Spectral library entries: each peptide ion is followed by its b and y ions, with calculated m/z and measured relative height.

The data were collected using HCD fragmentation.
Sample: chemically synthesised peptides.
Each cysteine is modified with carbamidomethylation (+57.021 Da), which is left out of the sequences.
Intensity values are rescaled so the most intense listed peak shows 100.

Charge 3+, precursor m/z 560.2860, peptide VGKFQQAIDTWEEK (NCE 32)
807.3519[100%] y6
920.4360[47%] y7
692.3250[41%] y5
759.4148[36%] b7
790.3912[35%] y13^2+
991.4731[24%] y8
560.3191[21%] b5
591.2773[19%] y4
276.1554[17%] y2
405.1980[14%] y3
688.3777[12%] b6
344.6925[11%] b6^2+
147.1128[10%] y1
157.0972[7%] b2
380.2110[7%] b7^2+
285.1921[5%] b3
1119.5317[4%] y9
1394.6587[4%] y11
761.8804[3%] y12^2+
872.4988[3%] b8
280.6632[2%] b5^2+
432.2605[2%] b4
1247.5902[2%] y10
346.6661[1%] y5^2+

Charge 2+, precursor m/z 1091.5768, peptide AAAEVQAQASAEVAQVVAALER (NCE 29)
1342.7325[100%] y13
1413.7697[86%] y14
956.5524[71%] y9
343.1612[66%] b4
559.3198[63%] y5
1541.8282[57%] y15
658.3882[55%] y6
1612.8654[55%] y16
641.3253[50%] b7
442.2296[49%] b5
1184.6633[49%] y11
1255.7004[47%] y12
1055.6207[42%] y10
570.2882[39%] b6
488.2827[36%] y4
417.2456[34%] y3
840.4210[33%] b9
885.5153[32%] y8
769.3839[30%] b8
757.4567[28%] y7
1740.9238[27%] y17
304.1616[21%] y2
214.1186[17%] b3
175.1190[15%] y1
1524.7653[13%] b16
927.4531[10%] b10
1127.5327[10%] b12
143.0815[8%] b2
1226.6012[8%] b13
870.9656[4%] y17^2+
998.4902[4%] b11
1297.6383[4%] b14
1839.9923[4%] y18
1425.6969[3%] b15
771.4177[2%] y15^2+
920.4998[2%] y18^2+
1623.8336[1%] b17

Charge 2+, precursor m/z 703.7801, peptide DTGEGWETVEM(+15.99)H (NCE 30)
761.3134[100%] y6
632.2708[87%] y5
1004.4142[79%] y8
432.1548[55%] y3
303.1122[48%] y2
531.2231[45%] y4
217.0819[44%] b2
156.0768[42%] y1
947.3928[36%] y7
403.1460[21%] b4
1190.4783[20%] y10
460.1674[18%] b5
274.1034[17%] b3
646.2467[13%] b6
474.2000[10%] y7^2+
775.2893[9%] b7
595.7428[5%] y10^2+
502.7108[3%] y8^2+

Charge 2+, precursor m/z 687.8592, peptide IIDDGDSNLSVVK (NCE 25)
1148.5430[100%] y11
227.1754[39%] b2
1033.5160[16%] y10
918.4891[13%] y9
631.3171[11%] y12^2+
342.2024[9%] b3
746.4407[8%] y7
432.2816[7%] y4
1261.6271[7%] y12
246.1812[6%] y2
457.2293[5%] b4
147.1128[4%] y1
861.4677[4%] y8
345.2496[2%] y3
545.3657[2%] y5
574.7751[2%] y11^2+
629.2777[2%] b6
659.4086[2%] y6
943.4367[1%] b9

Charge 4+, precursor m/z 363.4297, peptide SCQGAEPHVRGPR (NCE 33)
409.7408[100%] y7^2+
361.2144[27%] y6^2+
538.2914[16%] y10^2+
175.1190[14%] y1
273.4963[13%] y7^3+
292.6850[12%] y5^2+
474.2621[12%] y8^2+
248.0699[8%] b2
509.7807[8%] y9^2+
329.1932[5%] y3
241.1454[3%] y6^3+
243.1508[3%] y4^2+
433.1500[2%] b4

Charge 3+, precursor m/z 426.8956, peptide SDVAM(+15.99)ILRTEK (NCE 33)
489.2761[100%] y8^2+
203.0663[68%] b2
759.4723[60%] y6
646.3882[49%] y5
453.7575[47%] y7^2+
538.8102[32%] y9^2+
147.1128[26%] y1
533.3042[22%] y4
906.5077[15%] y7
380.2398[12%] y6^2+
977.5448[11%] y8
596.3237[9%] y10^2+
377.2031[8%] y3
302.1347[6%] b3
276.1554[4%] y2
323.6978[3%] y5^2+
373.1718[1%] b4

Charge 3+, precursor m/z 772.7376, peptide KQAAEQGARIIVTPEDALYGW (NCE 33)
262.1186[100%] y2
205.0972[78%] y1
683.8937[72%] b13^2+
889.9734[68%] b17^2+
854.4548[50%] b16^2+
633.3699[27%] b12^2+
425.1819[23%] y3
946.5154[23%] b18^2+
583.8356[12%] b11^2+
796.9414[9%] b15^2+
1265.7324[5%] b12
1366.7802[5%] b13
257.1608[4%] b2
328.1979[4%] b3
1166.6641[4%] b11
399.2350[3%] b4
528.2776[3%] b5
609.3031[3%] y5
1028.0471[3%] b19^2+
1056.5579[3%] b20^2+
470.7516[2%] b9^2+
538.2660[2%] y4
656.3362[2%] b6
732.4201[2%] b14^2+
784.3948[2%] b8
940.4959[2%] b9
1053.5800[2%] b10

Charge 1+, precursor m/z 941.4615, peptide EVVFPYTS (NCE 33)
467.2137[100%] y4
328.1867[61%] b3
229.1183[54%] b2
614.2820[43%] y5
207.0975[20%] y2
370.1609[14%] y3

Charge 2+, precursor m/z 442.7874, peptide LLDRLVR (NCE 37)
175.1190[100%] y1
272.1899[58%] y4^2+
498.3035[28%] b4
387.2714[20%] y3
611.3875[17%] b5
386.2454[16%] y6^2+
710.4559[12%] b6
227.1754[9%] b2
274.1874[9%] y2
329.7034[9%] y5^2+
342.2024[1%] b3
543.3726[1%] y4